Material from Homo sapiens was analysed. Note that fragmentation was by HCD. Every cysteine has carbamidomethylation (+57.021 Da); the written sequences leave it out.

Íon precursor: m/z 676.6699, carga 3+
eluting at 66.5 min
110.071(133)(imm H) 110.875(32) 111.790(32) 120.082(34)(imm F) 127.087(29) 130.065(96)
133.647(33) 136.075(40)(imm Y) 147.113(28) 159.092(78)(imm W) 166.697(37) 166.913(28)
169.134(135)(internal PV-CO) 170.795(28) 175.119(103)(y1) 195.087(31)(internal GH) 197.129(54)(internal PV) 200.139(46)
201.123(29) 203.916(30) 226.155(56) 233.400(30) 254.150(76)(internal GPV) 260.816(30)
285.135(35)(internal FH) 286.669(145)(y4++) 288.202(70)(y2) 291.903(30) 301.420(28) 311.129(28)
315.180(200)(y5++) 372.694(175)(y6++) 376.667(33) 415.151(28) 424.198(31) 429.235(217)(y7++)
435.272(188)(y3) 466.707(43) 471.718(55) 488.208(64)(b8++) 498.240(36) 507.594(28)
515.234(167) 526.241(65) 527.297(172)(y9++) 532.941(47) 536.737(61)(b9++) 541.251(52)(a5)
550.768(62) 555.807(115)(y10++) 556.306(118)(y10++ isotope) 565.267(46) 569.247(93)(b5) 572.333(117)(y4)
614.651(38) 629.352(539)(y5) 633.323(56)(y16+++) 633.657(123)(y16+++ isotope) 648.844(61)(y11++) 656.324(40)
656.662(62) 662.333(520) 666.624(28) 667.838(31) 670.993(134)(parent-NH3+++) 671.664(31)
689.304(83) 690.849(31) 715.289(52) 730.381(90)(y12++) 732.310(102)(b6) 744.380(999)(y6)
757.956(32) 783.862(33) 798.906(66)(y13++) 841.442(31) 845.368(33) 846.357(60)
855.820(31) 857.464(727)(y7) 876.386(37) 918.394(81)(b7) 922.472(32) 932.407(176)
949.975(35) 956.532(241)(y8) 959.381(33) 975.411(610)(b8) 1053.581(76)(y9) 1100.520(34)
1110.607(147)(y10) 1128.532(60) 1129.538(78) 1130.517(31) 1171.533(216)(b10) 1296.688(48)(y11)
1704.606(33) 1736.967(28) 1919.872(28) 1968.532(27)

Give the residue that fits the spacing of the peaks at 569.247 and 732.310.
The step is 163.063; tyrosine (Y) has residue mass 163.063 and matches it.

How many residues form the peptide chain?
The peptide is 17 residues long.

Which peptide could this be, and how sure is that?
- (carb)-SGPFHYWGPVIDGHFLR: 0.99